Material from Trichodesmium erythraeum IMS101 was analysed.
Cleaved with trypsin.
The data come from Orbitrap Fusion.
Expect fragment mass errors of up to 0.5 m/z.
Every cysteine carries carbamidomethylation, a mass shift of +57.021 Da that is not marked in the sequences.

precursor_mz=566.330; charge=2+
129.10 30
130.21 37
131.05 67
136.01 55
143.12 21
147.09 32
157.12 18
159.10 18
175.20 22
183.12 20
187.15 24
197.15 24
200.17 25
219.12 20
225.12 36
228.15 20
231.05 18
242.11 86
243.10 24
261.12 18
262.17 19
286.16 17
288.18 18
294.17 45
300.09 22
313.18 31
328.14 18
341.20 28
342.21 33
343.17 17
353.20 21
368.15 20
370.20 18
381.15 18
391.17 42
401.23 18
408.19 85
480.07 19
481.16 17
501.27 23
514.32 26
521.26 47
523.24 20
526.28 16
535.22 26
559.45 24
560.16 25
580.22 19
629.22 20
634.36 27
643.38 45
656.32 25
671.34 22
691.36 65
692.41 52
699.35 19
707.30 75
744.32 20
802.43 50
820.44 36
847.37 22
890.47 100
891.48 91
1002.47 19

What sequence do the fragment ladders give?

The 2+ precursor at m/z 566.330 corresponds to a neutral mass of 1130.645 Da.

Take water plus a proton (19.018) as the start and read the y series from the C-terminus:
y1 147.09: +128.07 = K/Q
y2 294.17: +147.08 = F
y3 408.19: +114.02 = N
y4 521.26: +113.07 = L/I
y5 634.36: +113.10 = L/I
y6 691.36: +57.00 = G
y8 890.47: +199.11 = maybe A + K/Q; order not shown
Going from the last y ion to the whole peptide (MH+): 241.18 = maybe K/Q + L/I; order not shown

The b-ion series, read from the N-terminus, with a start of 1.007 (one proton):
b2 242.11: +241.10 = maybe K/Q + L/I; order not shown
b3 313.18: +71.07 = A

b 313.18 plus y 691.36 differs from the neutral mass plus two protons by 128.12 = K/Q

Result: [gap 241.10]A(K/Q)GLLNF(K/Q), incomplete where a mass is shown. Leu and Ile weigh the same, so both are written L.

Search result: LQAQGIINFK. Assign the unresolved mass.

241.10: LQ, 241.143 by calculation
The peptide's calculated mass is 1130.645 Da.

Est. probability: 0.99
Annotation: 129.10 -> y1-18, 147.09 -> y1, 225.12 -> b2-17, 242.11 -> b2, 294.17 -> y2, 313.18 -> b3, 408.19 -> y3, 521.26 -> y4, 634.36 -> y5, 691.36 -> y6, 820.44 -> b8-18, 890.47 -> y8